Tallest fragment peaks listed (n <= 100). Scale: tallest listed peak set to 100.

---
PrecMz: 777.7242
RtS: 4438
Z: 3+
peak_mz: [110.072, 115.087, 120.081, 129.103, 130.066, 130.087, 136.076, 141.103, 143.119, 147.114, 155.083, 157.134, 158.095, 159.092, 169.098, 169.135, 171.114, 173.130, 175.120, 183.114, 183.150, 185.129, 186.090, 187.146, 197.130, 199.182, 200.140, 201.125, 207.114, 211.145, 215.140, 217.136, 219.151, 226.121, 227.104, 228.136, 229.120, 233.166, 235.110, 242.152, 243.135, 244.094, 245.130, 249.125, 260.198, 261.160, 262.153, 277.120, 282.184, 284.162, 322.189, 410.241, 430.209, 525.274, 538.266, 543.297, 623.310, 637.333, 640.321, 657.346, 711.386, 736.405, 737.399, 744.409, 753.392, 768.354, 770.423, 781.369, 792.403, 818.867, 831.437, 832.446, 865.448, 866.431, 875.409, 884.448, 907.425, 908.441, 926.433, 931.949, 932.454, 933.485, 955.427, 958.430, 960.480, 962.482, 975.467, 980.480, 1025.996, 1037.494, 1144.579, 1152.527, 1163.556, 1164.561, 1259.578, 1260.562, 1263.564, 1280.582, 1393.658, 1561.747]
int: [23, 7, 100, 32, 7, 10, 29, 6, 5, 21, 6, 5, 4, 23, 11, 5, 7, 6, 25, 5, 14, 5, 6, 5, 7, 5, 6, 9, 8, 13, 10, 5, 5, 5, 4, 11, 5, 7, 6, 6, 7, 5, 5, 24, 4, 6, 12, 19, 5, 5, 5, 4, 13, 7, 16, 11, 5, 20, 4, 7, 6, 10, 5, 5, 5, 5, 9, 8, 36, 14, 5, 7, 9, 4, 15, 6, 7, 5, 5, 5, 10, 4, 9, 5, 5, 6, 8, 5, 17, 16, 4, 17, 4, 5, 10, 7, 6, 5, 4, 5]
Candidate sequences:
1. LNPFGQIPALQDGDEVVFESR, 0.99
Elemental formula: C104H159N27O34; Theoretical neutral mass: 2330.1543 Da; Mass error: -1.5 ppm; Order taken from the database: L1-N2, P3-Q6, P8-A9, F18-E19
Peak labels: imm F = 120.081; y1+ = 175.120; y5+ = 637.333; y10+ = 1152.527; y9+ = 1037.494; y4+ = 538.266; internal PFGQ = 430.209; y2+ = 262.153; internal PFGQI = 543.297; b2+ = 228.136; y6+ = 736.405; y7+ = 865.448; b7+ = 770.423; b6+ = 657.346; internal PALQD = 525.274; a2+ = 200.140; y11-NH3+ = 1263.564; internal IPA = 282.184; y11+ = 1280.582; y2-NH3+ = 245.130; y14+ = 1561.747; b7-NH3+ = 753.392; y8+ = 980.480; b6-NH3+ = 640.321; internal QIPA = 410.241; y12+ = 1393.658; y1-NH3+ = 158.095

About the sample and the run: The digest was prepared with trypsin. Dissociation method: HCD.